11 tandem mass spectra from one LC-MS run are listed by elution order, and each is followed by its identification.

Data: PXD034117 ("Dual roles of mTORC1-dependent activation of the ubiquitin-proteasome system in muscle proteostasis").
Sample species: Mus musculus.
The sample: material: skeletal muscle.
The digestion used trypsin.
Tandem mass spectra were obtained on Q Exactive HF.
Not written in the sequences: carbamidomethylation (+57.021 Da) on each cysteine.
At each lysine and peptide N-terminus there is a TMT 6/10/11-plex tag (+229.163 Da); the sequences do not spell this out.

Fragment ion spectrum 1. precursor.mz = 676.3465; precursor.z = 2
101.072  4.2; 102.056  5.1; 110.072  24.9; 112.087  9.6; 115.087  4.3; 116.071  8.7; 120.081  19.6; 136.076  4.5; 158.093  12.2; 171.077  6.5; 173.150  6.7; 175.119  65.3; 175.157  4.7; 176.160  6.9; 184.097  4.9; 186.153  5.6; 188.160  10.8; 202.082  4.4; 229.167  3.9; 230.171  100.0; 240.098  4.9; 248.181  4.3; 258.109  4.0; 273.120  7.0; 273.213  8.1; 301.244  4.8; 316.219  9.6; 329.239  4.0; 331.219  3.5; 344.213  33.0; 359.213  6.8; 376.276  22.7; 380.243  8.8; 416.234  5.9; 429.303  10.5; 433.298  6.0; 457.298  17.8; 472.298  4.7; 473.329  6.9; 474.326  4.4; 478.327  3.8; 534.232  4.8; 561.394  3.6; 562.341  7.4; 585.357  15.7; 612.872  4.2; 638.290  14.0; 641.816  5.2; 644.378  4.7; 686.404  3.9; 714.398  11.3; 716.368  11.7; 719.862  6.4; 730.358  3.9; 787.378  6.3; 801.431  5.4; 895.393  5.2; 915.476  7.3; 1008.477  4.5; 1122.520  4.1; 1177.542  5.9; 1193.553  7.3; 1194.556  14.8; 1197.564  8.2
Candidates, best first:
#1 NIQESNFDR (99%)
From protein: Transmembrane emp24 domain-containing protein 5 (Tmed5, Q9CXE7) | Residues: 186-194 | Organism: Mus musculus
Annotation:
230.17  whole tag
175.12  y1+
344.21  b1+
120.08  immonium F
457.30  b2+
585.36  b3+
638.29  y5+
158.09  y1-NH3+
714.40  b4+
429.30  a2+
316.22  a1+
112.09  immonium R-NH3
915.48  b6+
273.12  y2-NH3+
801.43  b5+
895.39  y7+
102.06  immonium E
534.23  y4-NH3+
1008.48  y8+
101.07  immonium Q
686.40  a4+

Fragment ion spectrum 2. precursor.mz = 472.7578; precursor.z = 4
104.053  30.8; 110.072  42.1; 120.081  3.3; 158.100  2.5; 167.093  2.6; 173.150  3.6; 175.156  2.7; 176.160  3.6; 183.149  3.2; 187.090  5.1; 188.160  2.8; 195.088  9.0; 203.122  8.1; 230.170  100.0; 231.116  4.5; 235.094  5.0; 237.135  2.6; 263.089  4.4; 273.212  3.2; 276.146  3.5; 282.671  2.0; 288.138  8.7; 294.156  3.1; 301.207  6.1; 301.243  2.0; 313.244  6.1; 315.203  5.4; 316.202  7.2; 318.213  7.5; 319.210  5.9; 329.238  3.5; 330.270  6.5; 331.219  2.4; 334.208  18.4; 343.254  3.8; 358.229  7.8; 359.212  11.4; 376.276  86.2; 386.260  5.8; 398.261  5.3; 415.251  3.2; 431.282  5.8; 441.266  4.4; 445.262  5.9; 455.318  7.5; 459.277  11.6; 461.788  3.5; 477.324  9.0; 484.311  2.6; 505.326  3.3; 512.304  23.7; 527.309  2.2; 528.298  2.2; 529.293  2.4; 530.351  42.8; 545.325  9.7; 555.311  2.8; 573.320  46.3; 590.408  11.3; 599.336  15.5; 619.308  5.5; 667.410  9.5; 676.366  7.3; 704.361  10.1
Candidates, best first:
#1 AGTNMMMVGVHGPK (99%)
From protein: Filamin-C (Flnc, Q8VHX6) | Residues: 2664-2677 | Organism: Mus musculus
Annotation:
230.17  whole tag
376.28  y1+
573.32  b4+
530.35  y3+
110.07  immonium H
104.05  immonium M
334.21  y4++
459.28  b3+
704.36  b5+
545.33  a4+
667.41  y4+
195.09  int(HG)
288.14  int(MVG)
203.12  int(MV-CO)
358.23  b2+
455.32  y2-H2O+
676.37  a5+
301.21  b1+
431.28  a3+
235.09  int(MM-CO)
231.12  int(MV)
263.09  int(MM)
441.27  b3-H2O+
461.79  y7++
273.21  a1+
294.16  int(GVH)
555.31  b4-H2O+
167.09  int(HG-CO)
237.14  int(VH)
527.31  y8++

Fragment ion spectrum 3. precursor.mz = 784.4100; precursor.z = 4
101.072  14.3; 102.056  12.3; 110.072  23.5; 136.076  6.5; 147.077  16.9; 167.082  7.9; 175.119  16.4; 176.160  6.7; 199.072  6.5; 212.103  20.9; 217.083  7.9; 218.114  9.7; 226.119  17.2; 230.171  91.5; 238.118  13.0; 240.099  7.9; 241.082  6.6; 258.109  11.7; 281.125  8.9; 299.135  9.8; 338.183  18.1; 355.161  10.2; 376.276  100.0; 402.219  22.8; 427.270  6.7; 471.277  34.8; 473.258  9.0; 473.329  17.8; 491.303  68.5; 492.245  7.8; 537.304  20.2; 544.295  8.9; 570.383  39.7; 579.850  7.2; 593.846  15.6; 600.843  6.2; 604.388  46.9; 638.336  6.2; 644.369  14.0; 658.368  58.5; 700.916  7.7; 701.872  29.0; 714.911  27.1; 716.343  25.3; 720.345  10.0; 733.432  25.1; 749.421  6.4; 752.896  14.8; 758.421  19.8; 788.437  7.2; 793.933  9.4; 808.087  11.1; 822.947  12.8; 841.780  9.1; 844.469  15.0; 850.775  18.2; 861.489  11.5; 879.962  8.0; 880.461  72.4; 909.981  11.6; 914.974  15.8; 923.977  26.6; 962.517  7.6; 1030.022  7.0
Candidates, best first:
#1 GDAAGDKLELSEDSPNSEQELDK (99%)
Annotation:
376.28  y1+
230.17  whole tag
880.46  b13++
491.30  y2+
658.37  b9++
604.39  y3+
714.91  b10++
923.98  b14++
716.34  b6+
733.43  y4+
402.22  b2+
212.10  int(PN)
537.30  b7++
758.42  b11++
914.97  b14-H2O++
593.85  b8++
844.47  y5-NH3+
101.07  immonium Q
822.95  b12++
102.06  immonium E
258.11  int(EQ)
861.49  y5+
299.14  int(SPN)
473.26  b3+
544.30  b4+
281.13  int(SPN-H2O)
240.10  int(EQ-H2O)
217.08  int(SE)
199.07  int(SE-H2O)
749.42  b11-H2O++

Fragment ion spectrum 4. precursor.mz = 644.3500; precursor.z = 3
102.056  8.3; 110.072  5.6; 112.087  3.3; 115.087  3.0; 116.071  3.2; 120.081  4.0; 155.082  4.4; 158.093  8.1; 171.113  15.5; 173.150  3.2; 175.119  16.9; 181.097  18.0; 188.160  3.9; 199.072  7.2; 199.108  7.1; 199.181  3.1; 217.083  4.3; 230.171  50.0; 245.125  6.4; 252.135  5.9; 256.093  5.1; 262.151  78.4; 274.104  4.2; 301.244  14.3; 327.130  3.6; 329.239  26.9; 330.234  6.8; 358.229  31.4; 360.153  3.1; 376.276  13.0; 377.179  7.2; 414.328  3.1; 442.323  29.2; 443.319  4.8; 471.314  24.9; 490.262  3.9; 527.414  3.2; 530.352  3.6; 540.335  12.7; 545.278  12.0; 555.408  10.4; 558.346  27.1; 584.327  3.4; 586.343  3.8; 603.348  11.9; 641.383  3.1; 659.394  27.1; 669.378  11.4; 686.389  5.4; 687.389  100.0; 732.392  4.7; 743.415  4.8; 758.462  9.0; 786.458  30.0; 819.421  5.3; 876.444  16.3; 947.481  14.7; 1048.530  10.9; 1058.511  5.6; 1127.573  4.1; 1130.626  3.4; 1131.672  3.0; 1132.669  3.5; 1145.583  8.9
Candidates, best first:
#1 QLSEVPTAGSELIDSR (99%)
From protein: Cardiomyopathy-associated protein 5 (Cmya5, Q70KF4) | Residues: 1685-1700 | Organism: Mus musculus
Annotation:
687.39  b4+
262.15  y2+
230.17  whole tag
358.23  b1+
786.46  b5+
659.39  a4+
558.35  b3+
471.31  b2+
181.10  int(PT-H2O)
175.12  y1+
876.44  y8+
171.11  int(PT-CO)
947.48  y9+
540.34  b3-H2O+
603.35  y5+
669.38  b4-H2O+
1048.53  y10+
758.46  a5+
1145.58  y11+
102.06  immonium E
158.09  y1-NH3+
199.07  int(SE-H2O)
377.18  y3+
199.11  int(PT)
330.23  a1+
245.13  y2-NH3+
819.42  y7+
256.09  int(GSE-H2O)
443.32  a2+
732.39  y6+
217.08  int(SE)
274.10  int(GSE)
1127.57  y11-H2O+
490.26  y4+
530.35  a3+
112.09  immonium R-NH3
360.15  y3-NH3+

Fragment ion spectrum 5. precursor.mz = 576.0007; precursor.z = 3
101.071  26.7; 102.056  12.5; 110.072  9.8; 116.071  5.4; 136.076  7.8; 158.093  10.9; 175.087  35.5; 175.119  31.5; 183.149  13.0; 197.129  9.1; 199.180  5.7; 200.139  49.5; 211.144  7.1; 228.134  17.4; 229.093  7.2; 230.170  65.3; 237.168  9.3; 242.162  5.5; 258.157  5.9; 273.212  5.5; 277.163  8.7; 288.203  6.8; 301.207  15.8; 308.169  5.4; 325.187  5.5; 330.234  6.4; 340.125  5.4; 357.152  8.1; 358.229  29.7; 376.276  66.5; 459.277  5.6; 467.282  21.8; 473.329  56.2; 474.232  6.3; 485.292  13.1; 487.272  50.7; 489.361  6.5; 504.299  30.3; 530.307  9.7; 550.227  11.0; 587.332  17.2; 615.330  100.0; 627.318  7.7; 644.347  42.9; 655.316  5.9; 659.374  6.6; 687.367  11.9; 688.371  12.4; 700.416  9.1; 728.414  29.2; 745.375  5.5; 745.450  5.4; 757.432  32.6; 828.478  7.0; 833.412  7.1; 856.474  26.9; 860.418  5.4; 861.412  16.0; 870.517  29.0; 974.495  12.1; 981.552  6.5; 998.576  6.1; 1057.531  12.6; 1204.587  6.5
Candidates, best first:
#1 QEQLQLINNQLR (99%)
From protein: LIM and calponin homology domains-containing protein 1 (Limch1, Q3UH68) | Residues: 347-358 | Organism: Mus musculus
Annotation:
615.33  b3+
230.17  whole tag
487.27  b2+
644.35  y5+
757.43  y6+
175.12  y1+
358.23  b1+
728.41  b4+
870.52  y7+
856.47  b5+
101.07  immonium Q
587.33  a3+
102.06  immonium E
158.09  y1-NH3+
530.31  y4+
700.42  a4+
357.15  int(NNQ)
627.32  y5-NH3+
828.48  a5+
288.20  y2+
981.55  y8-NH3+
330.23  a1+
998.58  y8+
459.28  a2+

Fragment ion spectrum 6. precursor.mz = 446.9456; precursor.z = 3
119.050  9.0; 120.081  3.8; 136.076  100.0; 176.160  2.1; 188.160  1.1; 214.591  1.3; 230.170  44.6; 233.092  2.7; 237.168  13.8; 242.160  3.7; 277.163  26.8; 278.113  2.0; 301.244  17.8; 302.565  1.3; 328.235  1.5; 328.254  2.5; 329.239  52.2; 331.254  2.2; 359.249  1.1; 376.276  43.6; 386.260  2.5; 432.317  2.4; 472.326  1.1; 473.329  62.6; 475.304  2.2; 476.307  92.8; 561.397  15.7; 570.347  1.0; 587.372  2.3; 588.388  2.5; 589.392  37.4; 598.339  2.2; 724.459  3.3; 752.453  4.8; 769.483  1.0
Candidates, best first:
#1 VFIYNPK (99%)
From protein: Kelch-like protein 41 (Klhl41, A2AUC9) | Residues: 465-471 | Organism: Mus musculus
Annotation:
136.08  immonium Y
476.31  b2+
473.33  y2+
329.24  b1+
230.17  whole tag
376.28  y1+
589.39  b3+
301.24  a1+
561.40  a3+
237.17  y2++
752.45  b4+
120.08  immonium F
724.46  a4+
587.37  y3+
278.11  int(YN)
359.25  y1-NH3+
570.35  y3-NH3+

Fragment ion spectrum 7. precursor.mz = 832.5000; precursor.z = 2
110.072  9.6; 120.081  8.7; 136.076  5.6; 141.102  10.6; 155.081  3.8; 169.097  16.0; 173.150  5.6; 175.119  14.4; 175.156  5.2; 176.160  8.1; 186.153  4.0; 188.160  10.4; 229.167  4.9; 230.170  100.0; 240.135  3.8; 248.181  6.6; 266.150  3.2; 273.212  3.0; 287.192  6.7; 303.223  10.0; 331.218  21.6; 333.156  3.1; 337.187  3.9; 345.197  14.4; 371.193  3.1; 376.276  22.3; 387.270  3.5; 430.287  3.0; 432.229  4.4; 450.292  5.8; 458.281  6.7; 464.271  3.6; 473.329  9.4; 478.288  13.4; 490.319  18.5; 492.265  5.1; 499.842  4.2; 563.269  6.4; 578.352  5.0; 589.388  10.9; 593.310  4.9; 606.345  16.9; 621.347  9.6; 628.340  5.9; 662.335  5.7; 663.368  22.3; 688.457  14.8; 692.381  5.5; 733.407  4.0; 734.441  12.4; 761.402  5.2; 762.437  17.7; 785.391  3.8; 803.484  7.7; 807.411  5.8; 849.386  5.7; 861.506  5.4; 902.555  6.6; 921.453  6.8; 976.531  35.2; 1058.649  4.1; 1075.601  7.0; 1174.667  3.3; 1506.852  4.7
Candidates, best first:
#1 TFQGVVDVVNK (99%)
From protein: Ribosome-releasing factor 2, mitochondrial (Gfm2, Q8R2Q4) | Residues: 231-241 | Organism: Mus musculus
Annotation:
230.17  whole tag
976.53  b7+
663.37  b4+
376.28  y1+
331.22  b1+
490.32  y2+
762.44  b5+
606.35  b3+
688.46  y4+
478.29  b2+
734.44  a5+
589.39  y3+
303.22  a1+
120.08  immonium F
803.48  y5+
1075.60  b8+
902.56  y6+
450.29  a2+
861.51  b6+
578.35  a3+
1058.65  y8+
1174.67  b9+
371.19  int(GVVD)
333.16  int(FQG)

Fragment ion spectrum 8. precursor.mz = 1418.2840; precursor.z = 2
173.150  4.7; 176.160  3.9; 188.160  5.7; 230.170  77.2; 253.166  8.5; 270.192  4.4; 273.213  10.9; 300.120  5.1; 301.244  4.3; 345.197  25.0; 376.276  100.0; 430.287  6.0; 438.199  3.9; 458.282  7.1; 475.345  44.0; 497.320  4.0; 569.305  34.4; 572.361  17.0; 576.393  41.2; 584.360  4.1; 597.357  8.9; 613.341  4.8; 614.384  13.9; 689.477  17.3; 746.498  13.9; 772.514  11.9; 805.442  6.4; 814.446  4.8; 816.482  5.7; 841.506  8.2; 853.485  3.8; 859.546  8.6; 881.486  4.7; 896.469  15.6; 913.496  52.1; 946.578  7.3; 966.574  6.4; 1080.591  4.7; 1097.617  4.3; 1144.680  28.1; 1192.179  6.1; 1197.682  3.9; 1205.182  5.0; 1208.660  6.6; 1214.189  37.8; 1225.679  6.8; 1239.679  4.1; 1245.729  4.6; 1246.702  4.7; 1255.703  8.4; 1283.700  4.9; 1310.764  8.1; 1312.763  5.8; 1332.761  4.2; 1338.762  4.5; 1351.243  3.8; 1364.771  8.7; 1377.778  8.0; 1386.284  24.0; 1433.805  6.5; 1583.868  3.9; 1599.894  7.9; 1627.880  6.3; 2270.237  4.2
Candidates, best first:
#1 DIRPSDIAQITSTPTSSM(ox)LTVK (99%)
From protein: Titin (Ttn, A2ASS6) | Residues: 22208-22229 | Organism: Mus musculus
Annotation:
376.28  y1+
230.17  whole tag
913.50  b6+
475.35  y2+
576.39  y3+
1144.68  y9-CH4SO+
345.20  b1+
1386.28  precursor-CH4SO++
689.48  y4+
896.47  b6-NH3+
614.38  b3+
772.51  y5-CH4SO+
597.36  b3-NH3+
859.55  y6-CH4SO+
1310.76  a10+
1599.89  a13+
946.58  y7-CH4SO+
458.28  b2+
1225.68  b9+
1433.81  y12-CH4SO+
805.44  b13-H2O++
1627.88  b13+
430.29  a2+
300.12  int(PSD)
814.45  b13++
1080.59  b8-NH3+
1245.73  y10-CH4SO+
1338.76  b10+
270.19  int(IR)
1097.62  b8+
1332.76  y11-CH4SO+
1197.68  a9+

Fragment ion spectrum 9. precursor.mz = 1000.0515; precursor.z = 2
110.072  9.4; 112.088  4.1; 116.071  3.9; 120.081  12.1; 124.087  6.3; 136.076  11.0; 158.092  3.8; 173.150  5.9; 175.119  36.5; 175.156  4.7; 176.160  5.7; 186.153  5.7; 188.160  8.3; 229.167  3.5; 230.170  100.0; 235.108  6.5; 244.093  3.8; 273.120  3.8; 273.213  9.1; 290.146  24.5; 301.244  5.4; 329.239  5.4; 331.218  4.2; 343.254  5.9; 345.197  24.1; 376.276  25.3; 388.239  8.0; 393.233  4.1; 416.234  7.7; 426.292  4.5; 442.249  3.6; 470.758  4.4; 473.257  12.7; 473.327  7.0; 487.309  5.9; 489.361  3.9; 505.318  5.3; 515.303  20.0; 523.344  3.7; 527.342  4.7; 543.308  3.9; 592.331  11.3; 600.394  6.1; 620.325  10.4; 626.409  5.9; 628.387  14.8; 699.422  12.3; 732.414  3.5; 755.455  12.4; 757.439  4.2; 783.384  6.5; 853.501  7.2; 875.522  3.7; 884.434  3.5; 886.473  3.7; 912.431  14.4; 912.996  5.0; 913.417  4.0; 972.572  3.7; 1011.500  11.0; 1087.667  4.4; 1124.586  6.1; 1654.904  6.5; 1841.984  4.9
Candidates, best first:
#1 DAGFYEVILKDDR (99%)
From protein: Myomesin-1 (Myom1, Q62234) | Residues: 1404-1416 | Organism: Mus musculus
Annotation:
230.17  whole tag
175.12  y1+
290.15  y2+
345.20  b1+
912.43  b6+
473.26  b3+
120.08  immonium F
592.33  a4+
1011.50  b7+
136.08  immonium Y
620.33  b4+
388.24  a2+
416.23  b2+
1654.90  y12+
783.38  b5+
1124.59  b8+
913.00  b12++
1087.67  y7+
112.09  immonium R-NH3
158.09  y1-NH3+
273.12  y2-NH3+
875.52  y5+
884.43  a6+

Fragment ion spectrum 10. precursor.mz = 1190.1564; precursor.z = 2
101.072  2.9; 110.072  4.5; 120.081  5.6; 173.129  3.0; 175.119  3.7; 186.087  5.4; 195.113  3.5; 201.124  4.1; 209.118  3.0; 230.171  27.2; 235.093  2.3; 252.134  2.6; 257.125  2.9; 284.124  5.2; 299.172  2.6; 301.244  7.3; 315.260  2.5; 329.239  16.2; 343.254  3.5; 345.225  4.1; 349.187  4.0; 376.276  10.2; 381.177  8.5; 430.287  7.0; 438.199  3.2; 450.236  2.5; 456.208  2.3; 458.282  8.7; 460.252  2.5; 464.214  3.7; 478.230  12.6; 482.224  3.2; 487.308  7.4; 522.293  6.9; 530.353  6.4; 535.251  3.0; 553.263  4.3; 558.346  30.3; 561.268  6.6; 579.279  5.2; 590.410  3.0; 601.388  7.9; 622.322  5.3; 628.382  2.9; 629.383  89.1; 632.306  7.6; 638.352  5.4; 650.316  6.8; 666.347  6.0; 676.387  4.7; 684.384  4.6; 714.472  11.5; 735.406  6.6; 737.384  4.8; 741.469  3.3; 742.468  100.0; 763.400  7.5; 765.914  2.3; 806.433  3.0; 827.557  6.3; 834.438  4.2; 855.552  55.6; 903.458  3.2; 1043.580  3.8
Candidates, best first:
#1 VTGAALIPPPGETALASLGQASE (90%)
From protein: NADH dehydrogenase [ubiquinone] 1 alpha subcomplex assembly factor 3 (Ndufaf3, Q9JKL4) | Residues: 163-185 | Organism: Mus musculus
Annotation:
742.47  b6+
629.38  b5+
855.55  b7+
558.35  b4+
230.17  whole tag
329.24  b1+
478.23  int(PPPGE)
714.47  a6+
381.18  int(PPGE)
601.39  a5+
487.31  b3+
301.24  a1+
430.29  b2+
530.35  a4+
827.56  a7+
186.09  int(GQ)
579.28  int(PPPGET)
284.12  int(PGE)
553.26  int(PPGETA)
201.12  int(SL)
349.19  int(PPPG)
195.11  int(PP)
482.22  int(PPGET)
173.13  int(SL-CO)
101.07  immonium Q
257.13  int(GQA)
299.17  int(LGQ)
252.13  int(PPG)
456.21  int(PGETA)
235.09  y2+

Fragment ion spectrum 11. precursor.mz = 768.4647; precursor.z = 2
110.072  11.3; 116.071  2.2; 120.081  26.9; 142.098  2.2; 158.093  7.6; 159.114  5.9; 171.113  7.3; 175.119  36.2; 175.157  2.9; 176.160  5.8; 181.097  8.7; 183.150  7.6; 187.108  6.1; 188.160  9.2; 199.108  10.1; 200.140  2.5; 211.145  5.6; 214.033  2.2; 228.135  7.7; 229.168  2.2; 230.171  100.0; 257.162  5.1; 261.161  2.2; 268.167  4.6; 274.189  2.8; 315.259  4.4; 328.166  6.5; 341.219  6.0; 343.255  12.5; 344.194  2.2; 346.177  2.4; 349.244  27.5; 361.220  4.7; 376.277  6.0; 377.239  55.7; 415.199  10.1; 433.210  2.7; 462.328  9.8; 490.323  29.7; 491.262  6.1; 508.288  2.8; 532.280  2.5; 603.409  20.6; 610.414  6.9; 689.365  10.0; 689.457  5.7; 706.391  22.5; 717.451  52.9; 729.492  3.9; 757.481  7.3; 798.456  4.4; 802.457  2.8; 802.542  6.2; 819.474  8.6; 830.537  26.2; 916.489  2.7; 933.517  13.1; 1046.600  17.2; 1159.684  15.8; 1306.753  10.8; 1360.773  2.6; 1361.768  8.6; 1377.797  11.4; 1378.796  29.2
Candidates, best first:
#1 FILNLPTFSVR (99%)
From protein: Proteasome subunit beta type-2 (Psmb2, Q9R1P3) | Residues: 171-181 | Organism: Mus musculus
Annotation:
230.17  whole tag
377.24  b1+
717.45  b4+
175.12  y1+
490.32  b2+
349.24  a1+
120.08  immonium F
830.54  b5+
706.39  y6+
603.41  b3+
1046.60  y9+
1159.68  y10+
933.52  y8+
199.11  int(PT)
689.37  y6-NH3+
462.33  a2+
181.10  int(PT-H2O)
819.47  y7+
228.14  int(LN)
158.09  y1-NH3+
183.15  int(LP-CO)
171.11  int(PT-CO)
328.17  int(PTF-H2O)
802.54  a5+
491.26  y4-NH3+
187.11  int(SV)
341.22  int(ILN)
159.11  int(SV-CO)
689.46  a4+
211.15  int(LP)
257.16  y2-NH3+
361.22  y3+
274.19  y2+
508.29  y4+
433.21  int(PTFS)
916.49  y8-NH3+
200.14  int(LN-CO)
532.28  int(PTFSV)
346.18  int(PTF)
344.19  y3-NH3+